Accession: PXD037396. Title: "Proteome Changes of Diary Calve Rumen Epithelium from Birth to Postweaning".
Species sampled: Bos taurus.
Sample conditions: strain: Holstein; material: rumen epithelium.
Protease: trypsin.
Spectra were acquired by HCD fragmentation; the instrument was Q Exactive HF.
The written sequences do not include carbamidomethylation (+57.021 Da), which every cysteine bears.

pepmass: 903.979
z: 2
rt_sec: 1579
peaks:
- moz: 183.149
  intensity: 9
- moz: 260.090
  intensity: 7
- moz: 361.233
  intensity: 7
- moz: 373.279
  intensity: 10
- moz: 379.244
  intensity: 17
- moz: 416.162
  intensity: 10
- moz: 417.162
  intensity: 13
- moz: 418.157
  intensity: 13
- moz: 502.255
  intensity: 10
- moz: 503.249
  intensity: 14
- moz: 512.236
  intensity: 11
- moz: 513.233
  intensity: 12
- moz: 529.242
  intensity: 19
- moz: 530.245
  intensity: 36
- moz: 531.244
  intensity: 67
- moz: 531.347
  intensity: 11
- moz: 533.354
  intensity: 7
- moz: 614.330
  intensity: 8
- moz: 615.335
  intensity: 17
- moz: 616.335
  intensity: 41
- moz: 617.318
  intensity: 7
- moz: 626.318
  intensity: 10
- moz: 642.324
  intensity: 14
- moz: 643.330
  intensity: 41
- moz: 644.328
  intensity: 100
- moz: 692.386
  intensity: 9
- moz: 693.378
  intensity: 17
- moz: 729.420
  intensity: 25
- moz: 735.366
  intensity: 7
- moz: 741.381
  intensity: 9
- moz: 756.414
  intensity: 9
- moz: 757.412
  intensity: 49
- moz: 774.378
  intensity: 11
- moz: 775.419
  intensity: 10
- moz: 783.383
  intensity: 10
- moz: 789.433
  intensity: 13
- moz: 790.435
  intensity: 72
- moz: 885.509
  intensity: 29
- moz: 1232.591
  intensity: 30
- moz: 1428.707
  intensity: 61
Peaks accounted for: 361.233: b3-H2O, 379.244: b3, 617.318: y5, 774.378: y13-H2O^2+, 783.383: y13^2+, 1232.591: y10, 1428.707: y12
Best candidate: KIHPVPFNQEELEAR [90%]
Elemental formula: C81H127N23O24; Bond coverage: 4 of 14; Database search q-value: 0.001; Observed mass: 1805.943 Da; Order not shown by the fragments: K1-I2, P4-V5, P6-E10, E11-R15